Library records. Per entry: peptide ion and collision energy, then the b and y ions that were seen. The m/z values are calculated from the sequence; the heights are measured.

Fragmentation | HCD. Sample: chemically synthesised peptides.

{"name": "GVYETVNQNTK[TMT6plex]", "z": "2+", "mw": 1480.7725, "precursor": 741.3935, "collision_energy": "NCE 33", "peak_mz": [833.468, 591.366, 719.425, 932.536, 477.323, 1033.584, 376.276, 320.160, 449.203, 550.251, 417.238, 1162.627, 649.319, 663.349, 157.097, 891.421, 1325.690], "h": [1000, 460, 360, 270, 260, 260, 220, 150, 70, 70, 60, 60, 40, 40, 30, 30, 30], "ann": ["y5", "y3", "y4", "y6", "y2", "y7", "y1", "b3", "b4", "b5", "y5^2+", "y8", "b6", "y9^2+", "b2", "b8", "y9"]}

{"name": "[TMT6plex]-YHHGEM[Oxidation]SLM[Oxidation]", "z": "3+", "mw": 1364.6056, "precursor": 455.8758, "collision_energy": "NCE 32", "peak_mz": [166.053, 427.211, 500.729, 530.292, 544.245, 667.351, 362.690, 393.234, 724.373, 853.415, 279.137, 600.787], "h": [1000, 827, 741, 654, 407, 271, 222, 185, 62, 62, 49, 25], "ann": ["y1", "b5^2+", "b6^2+", "b2", "b7^2+", "b3", "b4^2+", "b1", "b4", "b5", "y2", "b8^2+"]}

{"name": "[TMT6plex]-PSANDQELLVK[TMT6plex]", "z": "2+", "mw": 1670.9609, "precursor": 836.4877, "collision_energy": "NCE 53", "peak_mz": [414.255, 714.362, 376.276, 485.292, 599.335, 842.421, 475.344, 971.463, 588.428, 327.223], "h": [1000, 900, 630, 410, 360, 210, 200, 140, 80, 60], "ann": ["b2", "b5", "y1", "b3", "b4", "b6", "y2", "b7", "y3", "b1"]}

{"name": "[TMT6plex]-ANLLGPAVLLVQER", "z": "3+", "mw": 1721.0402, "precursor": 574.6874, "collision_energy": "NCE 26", "peak_mz": [698.440, 644.373, 757.457, 531.289, 641.418, 866.530, 856.525, 512.811, 965.598, 528.334, 1081.636, 432.220, 1024.615, 927.562, 379.232, 1078.682, 175.119], "h": [1000, 980, 930, 780, 600, 550, 370, 340, 340, 280, 260, 200, 170, 160, 90, 90, 60], "ann": ["b5", "y5", "y6", "y4", "b4", "b7", "y7", "y9^2+", "b8", "b3", "y10", "y3", "y9", "y8", "y6^2+", "b9", "y1"]}

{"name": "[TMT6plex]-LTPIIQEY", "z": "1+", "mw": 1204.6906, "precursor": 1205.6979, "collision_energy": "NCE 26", "peak_mz": [444.302, 654.439, 767.523, 762.403, 895.581, 1024.624, 439.182, 541.355, 182.081], "h": [1000, 580, 580, 280, 240, 210, 50, 40, 30], "ann": ["b2", "b4", "b5", "y6", "b6", "b7", "y3", "b3", "y1"]}

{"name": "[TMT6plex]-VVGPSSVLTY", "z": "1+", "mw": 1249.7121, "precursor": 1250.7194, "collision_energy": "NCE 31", "peak_mz": [855.514, 428.307, 756.445, 329.239, 968.598, 485.328, 1069.646, 669.413, 766.398, 823.420, 922.488, 582.381, 283.129, 396.213], "h": [1000, 870, 850, 810, 800, 530, 430, 290, 80, 80, 80, 30, 20, 20], "ann": ["b7", "b2", "b6", "b1", "b8", "b3", "b9", "b5", "y7", "y8", "y9", "b4", "y2", "y3"]}

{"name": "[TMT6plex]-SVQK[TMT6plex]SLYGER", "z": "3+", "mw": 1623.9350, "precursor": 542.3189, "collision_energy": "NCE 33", "peak_mz": [725.919, 175.119, 551.355, 632.887, 661.398, 494.813, 451.297, 654.877, 605.343, 524.246, 317.202, 416.271, 541.314, 544.329, 724.362, 304.162, 361.183], "h": [1000, 820, 710, 460, 330, 240, 160, 160, 120, 90, 80, 80, 50, 50, 50, 30, 30], "ann": ["b9^2+", "y1", "b6^2+", "b7^2+", "b8^2+", "b5^2+", "b4^2+", "y9^2+", "y8^2+", "y4", "b1", "b2", "y7^2+", "b3", "y6", "y2", "y3"]}